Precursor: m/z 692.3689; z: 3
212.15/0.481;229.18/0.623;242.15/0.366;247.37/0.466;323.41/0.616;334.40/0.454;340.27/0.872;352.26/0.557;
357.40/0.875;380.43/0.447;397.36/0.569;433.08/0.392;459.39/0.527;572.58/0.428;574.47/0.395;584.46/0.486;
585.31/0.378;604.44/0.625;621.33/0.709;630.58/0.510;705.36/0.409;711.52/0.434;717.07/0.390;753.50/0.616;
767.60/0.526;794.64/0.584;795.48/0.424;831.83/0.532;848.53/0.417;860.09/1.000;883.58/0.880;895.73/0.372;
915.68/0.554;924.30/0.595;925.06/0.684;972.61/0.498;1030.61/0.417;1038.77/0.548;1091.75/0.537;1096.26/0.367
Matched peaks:
b2 229.18
b3 357.40
y4 459.39
y5 572.58
y13++ 767.60
y14++ 831.83
y15++ 860.09
y16++ 924.30
y9 1091.75
Leading candidate: NNQGQLISEPFFQLPSKK 90%
PTMs: none; Elemental formula: C94H147N25O28; Precursor error: +0.1 ppm; Intensity explained: 26%; Bonds covered: 7 of 17; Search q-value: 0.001; Protein's organism: Gallus gallus; Residues the ladder does not order: L6-E9, P10-Q13, P15-K18

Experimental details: The sample comes from Gallus gallus. The enzyme used for digestion was trypsin. Acquisition was done on LTQ Orbitrap Velos. Fragment tolerance: 0.5 m/z.